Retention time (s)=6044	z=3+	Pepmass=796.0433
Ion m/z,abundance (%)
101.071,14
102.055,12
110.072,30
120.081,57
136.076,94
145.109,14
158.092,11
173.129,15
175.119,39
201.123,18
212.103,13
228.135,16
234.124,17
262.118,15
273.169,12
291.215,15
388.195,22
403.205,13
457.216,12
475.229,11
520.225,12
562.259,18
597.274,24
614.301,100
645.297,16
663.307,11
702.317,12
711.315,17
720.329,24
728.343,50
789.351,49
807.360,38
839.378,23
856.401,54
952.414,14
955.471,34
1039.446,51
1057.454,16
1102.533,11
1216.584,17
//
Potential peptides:
  (itraq4)-QDSSTGSYSINFVQNPNNNR 99%
Modifications: an iTRAQ 4-plex tag on the N-terminus
Explained intensity: 93%
Taxon: Mus musculus
Measured neutral mass: 2385.108 Da
Peak annotations: 175.119 -> y1+, 403.205 -> y3+, 614.301 -> y5+, 728.343 -> y6+, 856.401 -> y7+, 955.471 -> y8+, 1102.533 -> y9+, 1216.584 -> y10+, 273.169 -> b1+, 388.195 -> b2+, 475.229 -> b3+, 562.259 -> b4+, 663.307 -> b5+, 720.329 -> b6+, 807.360 -> b7+, 1057.454 -> b9+, 158.092 -> y1-NH3+, 597.274 -> y5-NH3+, 711.315 -> y6-NH3+, 839.378 -> y7-NH3+, 457.216 -> b3-H2O+, 645.297 -> b5-H2O+, 702.317 -> b6-H2O+, 789.351 -> b7-H2O+, 952.414 -> b8-H2O+, 1039.446 -> b9-H2O+, 173.129 -> internal SI-CO, 201.123 -> internal SI, 212.103 -> internal NP, 228.135 -> internal IN, 234.124 -> internal NF-CO, 262.118 -> internal NF, 101.071 -> imm. Q, 120.081 -> imm. F, 136.076 -> imm. Y, 145.109 -> intact tag

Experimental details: The sample was obtained from Mus musculus. The peptides result from digestion with trypsin. The instrument in this experiment was Q Exactive.